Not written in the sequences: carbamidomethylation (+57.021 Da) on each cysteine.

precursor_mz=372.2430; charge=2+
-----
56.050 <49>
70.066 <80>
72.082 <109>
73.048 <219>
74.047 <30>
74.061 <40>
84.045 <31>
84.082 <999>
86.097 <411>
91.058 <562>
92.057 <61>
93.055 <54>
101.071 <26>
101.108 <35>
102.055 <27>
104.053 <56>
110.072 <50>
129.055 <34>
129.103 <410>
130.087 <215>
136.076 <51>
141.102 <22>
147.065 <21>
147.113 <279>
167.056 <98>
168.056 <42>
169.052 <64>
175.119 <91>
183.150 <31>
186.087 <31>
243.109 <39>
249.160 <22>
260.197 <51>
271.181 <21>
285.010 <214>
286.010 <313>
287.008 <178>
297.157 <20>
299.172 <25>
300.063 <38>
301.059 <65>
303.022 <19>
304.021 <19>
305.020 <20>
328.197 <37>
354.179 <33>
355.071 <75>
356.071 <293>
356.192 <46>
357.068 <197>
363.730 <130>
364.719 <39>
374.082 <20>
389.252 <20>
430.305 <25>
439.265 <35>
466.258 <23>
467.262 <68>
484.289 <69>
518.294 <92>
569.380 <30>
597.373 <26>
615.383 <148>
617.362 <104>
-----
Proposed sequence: KGQGLIK, strong
PTMs: none | Chemical formula: C33H62N10O9 | Monoisotopic mass: 742.4701 Da | Mass error: +1.8 ppm
Assigned peaks:
-----
56.050 <49> <unassigned>
70.066 <80> <unassigned>
72.082 <109> <unassigned>
73.048 <219> <unassigned>
74.047 <30> <unassigned>
74.061 <40> <unassigned>
84.045 <31> <imm. Q-NH3>
84.082 <999> <imm. K-NH3>
86.097 <411> <imm. L/I>
91.058 <562> <unassigned>
92.057 <61> <unassigned>
93.055 <54> <unassigned>
101.071 <26> <imm. Q>
101.108 <35> <a1>
102.055 <27> <unassigned>
104.053 <56> <unassigned>
110.072 <50> <unassigned>
129.055 <34> <unassigned>
129.103 <410> <y1-H2O>
130.087 <215> <y1-NH3>
136.076 <51> <unassigned>
141.102 <22> <unassigned>
147.065 <21> <unassigned>
147.113 <279> <y1>
167.056 <98> <unassigned>
168.056 <42> <unassigned>
169.052 <64> <unassigned>
175.119 <91> <unassigned>
183.150 <31> <unassigned>
186.087 <31> <unassigned>
243.109 <39> <internal-GQG>
249.160 <22> <unassigned>
260.197 <51> <y2>
271.181 <21> <unassigned>
285.010 <214> <unassigned>
286.010 <313> <unassigned>
287.008 <178> <unassigned>
297.157 <20> <b3-NH3>
299.172 <25> <internal-QGL>
300.063 <38> <unassigned>
301.059 <65> <unassigned>
303.022 <19> <unassigned>
304.021 <19> <unassigned>
305.020 <20> <unassigned>
328.197 <37> <unassigned>
354.179 <33> <b4-NH3>
355.071 <75> <unassigned>
356.071 <293> <unassigned>
356.192 <46> <internal-GQGL>
357.068 <197> <unassigned>
363.730 <130> <precursor-NH3^2>
364.719 <39> <unassigned>
374.082 <20> <unassigned>
389.252 <20> <unassigned>
430.305 <25> <y4>
439.265 <35> <unassigned>
466.258 <23> <unassigned>
467.262 <68> <b5-NH3>
484.289 <69> <b5>
518.294 <92> <unassigned>
569.380 <30> <a6>
597.373 <26> <b6>
615.383 <148> <y6>
617.362 <104> <unassigned>
-----

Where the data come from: Proteins were subjected to digestion with trypsin. The spectra were recorded with HCD fragmentation.